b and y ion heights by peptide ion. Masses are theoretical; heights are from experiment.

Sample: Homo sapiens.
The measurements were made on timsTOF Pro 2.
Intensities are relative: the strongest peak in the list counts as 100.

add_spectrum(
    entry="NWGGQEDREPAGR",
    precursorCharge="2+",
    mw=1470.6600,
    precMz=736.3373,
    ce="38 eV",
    peak_list={301.130: (72, "b2"), 400.230: (100, "y4"), 529.273: (91, "y5"), 672.274: (37, "b6"), 685.374: (67, "y6"), 787.301: (70, "b7"), 943.402: (51, "b8"), 1072.444: (85, "b9"), 1171.545: (76, "y11"), 1297.556: (40, "b12")}
)

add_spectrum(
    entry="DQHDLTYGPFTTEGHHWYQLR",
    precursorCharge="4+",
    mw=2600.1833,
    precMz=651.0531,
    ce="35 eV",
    peak_list={288.203: (51, "y2"), 355.659: (65, "b6++"), 381.152: (15, "b3"), 416.262: (49, "y3"), 465.701: (53, "b8++"), 496.179: (61, "b4"), 520.265: (64, "y7++"), 548.775: (32, "y8++"), 579.325: (76, "y4"), 609.263: (52, "b5"), 613.297: (56, "y9++"), 663.821: (57, "y10++"), 710.310: (36, "b6"), 714.344: (100, "y11++"), 765.404: (50, "y5"), 787.879: (79, "y12++"), 836.405: (55, "y13++"), 864.916: (63, "y14++"), 873.374: (48, "b7"), 902.463: (74, "y6"), 930.395: (43, "b8"), 946.447: (35, "y15++"), 1039.522: (51, "y7"), 1096.544: (55, "y8"), 1174.516: (49, "b10"), 1179.556: (29, "y19++"), 1326.634: (21, "y10")}
)

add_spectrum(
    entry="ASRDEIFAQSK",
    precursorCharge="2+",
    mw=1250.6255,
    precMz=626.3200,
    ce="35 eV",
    peak_list={433.241: (37, "y4"), 559.247: (100, "b5"), 580.309: (36, "y5"), 672.331: (26, "b6"), 819.400: (46, "b7"), 890.437: (21, "b8"), 937.463: (26, "y8"), 1018.495: (27, "b9"), 1105.527: (21, "b10")}
)

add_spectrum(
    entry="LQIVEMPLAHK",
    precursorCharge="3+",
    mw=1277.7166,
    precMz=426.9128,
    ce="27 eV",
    peak_list={355.209: (38, "y3"), 355.234: (62, "b3"), 454.302: (59, "b4"), 462.752: (100, "y8++"), 468.293: (73, "y4"), 565.346: (96, "y5"), 696.386: (42, "y6"), 825.429: (64, "y7"), 924.497: (75, "y8")}
)

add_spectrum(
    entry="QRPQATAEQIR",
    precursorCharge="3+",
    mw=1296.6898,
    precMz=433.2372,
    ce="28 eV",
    peak_list={510.278: (52, "b4"), 545.304: (38, "y4"), 581.315: (55, "b5"), 616.341: (38, "y5"), 717.389: (62, "y6"), 753.400: (100, "b7"), 788.426: (48, "y7")}
)

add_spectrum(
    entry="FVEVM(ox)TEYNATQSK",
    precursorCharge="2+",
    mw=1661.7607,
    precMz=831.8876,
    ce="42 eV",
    peak_list={234.145: (52, "y2"), 247.144: (52, "b2"), 362.203: (48, "y3"), 376.187: (59, "b3"), 463.251: (65, "y4"), 475.255: (54, "b4"), 534.288: (27, "y5"), 622.291: (31, "b5"), 648.331: (100, "y6"), 723.338: (47, "b6"), 811.394: (48, "y7"), 852.381: (40, "b7"), 940.437: (70, "y8"), 1041.485: (47, "y9"), 1188.520: (55, "y10"), 1200.524: (33, "b10"), 1287.589: (19, "y11"), 1301.572: (32, "b11"), 1416.631: (29, "y12")}
)

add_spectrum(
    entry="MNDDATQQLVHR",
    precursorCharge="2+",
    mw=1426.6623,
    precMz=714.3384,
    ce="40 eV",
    peak_list={312.178: (75, "y2"), 524.330: (66, "y4"), 652.389: (46, "y5"), 776.288: (8, "b7"), 780.448: (81, "y6"), 881.495: (100, "y7"), 952.532: (42, "y8"), 1067.559: (30, "y9"), 1116.499: (27, "b10"), 1182.586: (34, "y10"), 1253.558: (37, "b11"), 1296.629: (8, "y11")}
)

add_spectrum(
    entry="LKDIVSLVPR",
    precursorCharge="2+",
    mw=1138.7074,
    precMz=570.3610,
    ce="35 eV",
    peak_list={242.186: (24, "b2"), 272.172: (23, "y2"), 357.213: (26, "b3"), 371.240: (50, "y3"), 470.297: (31, "b4"), 484.324: (22, "y4"), 569.366: (29, "b5"), 571.356: (49, "y5"), 656.398: (24, "b6"), 670.425: (54, "y6"), 769.482: (11, "b7"), 783.509: (43, "y7"), 868.550: (12, "b8"), 898.536: (100, "y8"), 1026.631: (27, "y9")}
)

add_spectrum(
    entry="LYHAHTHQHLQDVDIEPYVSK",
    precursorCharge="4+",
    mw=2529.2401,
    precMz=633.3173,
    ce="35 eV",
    peak_list={414.214: (37, "b3"), 485.251: (20, "b4"), 496.277: (54, "y4"), 563.271: (63, "b9++"), 593.329: (46, "y5"), 619.812: (67, "b10++"), 683.842: (72, "b11++"), 703.364: (40, "y12++"), 722.372: (78, "y6"), 723.357: (32, "b6"), 741.355: (27, "b12++"), 835.456: (25, "y7"), 848.403: (72, "b14++"), 860.416: (6, "b7"), 904.452: (42, "y15++"), 904.945: (100, "b15++"), 950.483: (30, "y8"), 969.466: (52, "b16++"), 988.475: (82, "b8"), 1023.506: (34, "y17++"), 1125.534: (51, "b9"), 1164.578: (41, "y10")}
)

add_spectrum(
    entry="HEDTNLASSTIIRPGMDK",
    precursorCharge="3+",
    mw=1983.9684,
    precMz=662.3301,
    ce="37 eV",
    peak_list={197.094: (58, "y3++"), 299.117: (61, "b5++"), 382.136: (52, "b3"), 393.180: (96, "y3"), 434.693: (15, "b8++"), 450.202: (40, "y4"), 465.266: (60, "y8++"), 483.183: (38, "b4"), 515.789: (97, "y9++"), 547.254: (14, "y5"), 559.305: (68, "y10++"), 597.226: (67, "b5"), 638.340: (56, "y12++"), 694.882: (57, "y13++"), 703.356: (48, "y6"), 710.310: (100, "b6"), 719.868: (78, "b13++"), 751.903: (65, "y14++"), 781.348: (75, "b7"), 816.440: (64, "y7"), 859.941: (63, "y16++"), 862.425: (51, "b16++"), 868.380: (40, "b8"), 924.462: (87, "y17++"), 929.524: (38, "y8"), 955.412: (43, "b9"), 1030.571: (37, "y9"), 1056.459: (71, "b10"), 1117.603: (38, "y10"), 1204.635: (52, "y11"), 1275.673: (25, "y12")}
)

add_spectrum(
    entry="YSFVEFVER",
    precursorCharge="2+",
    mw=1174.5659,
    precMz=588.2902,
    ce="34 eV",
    peak_list={398.171: (42, "b3"), 403.230: (40, "y3"), 550.298: (41, "y4"), 626.282: (32, "b5"), 679.341: (45, "y5"), 778.409: (81, "y6"), 925.478: (100, "y7"), 1012.510: (85, "y8")}
)

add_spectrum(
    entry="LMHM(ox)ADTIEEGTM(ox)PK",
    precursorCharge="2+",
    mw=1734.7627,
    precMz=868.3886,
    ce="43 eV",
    peak_list={244.166: (41, "y2"), 382.191: (100, "b3"), 391.201: (36, "y3"), 529.226: (24, "b4"), 549.270: (86, "y5"), 600.263: (23, "b5"), 678.313: (34, "y6"), 715.290: (24, "b6"), 807.355: (51, "y7"), 816.338: (19, "b7"), 929.422: (27, "b8"), 1021.487: (24, "y9"), 1058.464: (41, "b9"), 1136.514: (27, "y10"), 1187.507: (12, "b10"), 1207.551: (23, "y11"), 1491.645: (4, "y13"), 1589.664: (4, "b14"), 1622.686: (26, "y14")}
)

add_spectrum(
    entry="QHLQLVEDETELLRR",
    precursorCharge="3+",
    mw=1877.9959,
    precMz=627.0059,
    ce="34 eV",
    peak_list={266.125: (42, "b2"), 279.198: (33, "y4++"), 379.209: (67, "b3"), 394.243: (60, "y6++"), 458.764: (64, "y7++"), 507.267: (33, "b4"), 557.388: (56, "y4"), 580.799: (51, "y9++"), 630.333: (64, "y10++"), 661.815: (36, "b11++"), 686.431: (21, "y5"), 686.875: (43, "y11++"), 750.904: (100, "y12++"), 807.446: (33, "y13++"), 848.462: (24, "b7"), 963.489: (25, "b8")}
)

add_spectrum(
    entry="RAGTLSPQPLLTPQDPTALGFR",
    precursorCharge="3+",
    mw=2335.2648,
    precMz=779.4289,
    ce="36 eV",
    peak_list={342.195: (49, "b7++"), 406.225: (62, "b8++"), 454.751: (56, "b9++"), 492.293: (35, "y4"), 499.299: (49, "b5"), 502.762: (35, "y9++"), 511.293: (81, "b10++"), 551.288: (69, "y10++"), 567.835: (59, "b11++"), 586.331: (42, "b6"), 601.812: (31, "y11++"), 618.359: (54, "b12++"), 658.354: (55, "y12++"), 664.378: (52, "y6"), 761.430: (65, "y7"), 763.422: (49, "y14++"), 811.442: (54, "b8"), 876.457: (32, "y8"), 908.495: (14, "b9"), 919.494: (35, "y17++"), 922.997: (63, "b18++"), 979.539: (63, "b19++"), 1004.516: (33, "y9"), 1021.579: (45, "b10"), 1101.569: (100, "y10"), 1134.663: (35, "b11"), 1202.616: (25, "y11"), 1235.711: (25, "b12"), 1315.700: (31, "y12")}
)